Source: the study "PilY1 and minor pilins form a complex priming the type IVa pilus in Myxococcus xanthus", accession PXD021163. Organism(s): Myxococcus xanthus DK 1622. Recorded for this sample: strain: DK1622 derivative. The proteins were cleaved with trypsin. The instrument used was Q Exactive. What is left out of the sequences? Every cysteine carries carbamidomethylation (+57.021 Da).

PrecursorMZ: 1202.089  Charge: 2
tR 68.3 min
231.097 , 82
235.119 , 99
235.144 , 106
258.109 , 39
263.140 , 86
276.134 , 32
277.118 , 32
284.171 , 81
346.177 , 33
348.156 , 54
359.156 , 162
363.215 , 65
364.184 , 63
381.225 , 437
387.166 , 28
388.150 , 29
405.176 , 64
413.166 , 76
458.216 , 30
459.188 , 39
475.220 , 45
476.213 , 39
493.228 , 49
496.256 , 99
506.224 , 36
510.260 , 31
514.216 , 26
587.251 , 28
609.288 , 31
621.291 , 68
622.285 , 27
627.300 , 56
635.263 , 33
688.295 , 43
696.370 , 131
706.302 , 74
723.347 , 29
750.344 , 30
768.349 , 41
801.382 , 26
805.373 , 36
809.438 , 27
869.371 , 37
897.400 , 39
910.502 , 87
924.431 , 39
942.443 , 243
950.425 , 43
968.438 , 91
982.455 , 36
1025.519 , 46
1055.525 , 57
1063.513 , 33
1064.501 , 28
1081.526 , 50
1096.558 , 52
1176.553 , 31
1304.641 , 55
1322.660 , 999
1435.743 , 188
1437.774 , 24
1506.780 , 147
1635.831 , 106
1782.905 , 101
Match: YVTEQFEALPEADTITVDPHK
Assignment confidence: 99%
Modifications: none; Calculated monoisotopic mass: 2402.1642 Da; Intensity explained: 82%; Bond coverage: 16 of 20; Taxon: Myxococcus xanthus; Residues the ladder does not order: Y1-V2, P10-E11, T16-V17, H20-K21
Peaks accounted for: 231.097 (internal TE), 235.119 (internal PH), 235.144 (a2), 258.109 (internal EQ), 263.140 (b2), 276.134 (internal QF), 277.118 (internal FE), 284.171 (y2), 346.177 (b3-H2O), 348.156 (internal FEA), 359.156 (internal TEQ), 363.215 (y3-H2O), 364.184 (b3), 381.225 (y3), 387.166 (internal EQF-H2O), 405.176 (internal EQF), 413.166 (internal PEAD), 475.220 (b4-H2O), 476.213 (internal QFEA), 493.228 (b4), 496.256 (y4), 506.224 (internal TEQF), 514.216 (internal PEADT), 621.291 (b5), 627.300 (internal PEADTI), 696.370 (y6), 750.344 (b6-H2O), 768.349 (b6), 809.438 (y7), 897.400 (b7), 910.502 (y8), 950.425 (b8-H2O), 968.438 (b8), 1025.519 (y9), 1063.513 (b9-H2O), 1064.501 (b9-NH3), 1081.526 (b9), 1096.558 (y10), 1304.641 (y12-H2O), 1322.660 (y12), 1435.743 (y13), 1506.780 (y14), 1635.831 (y15), 1782.905 (y16)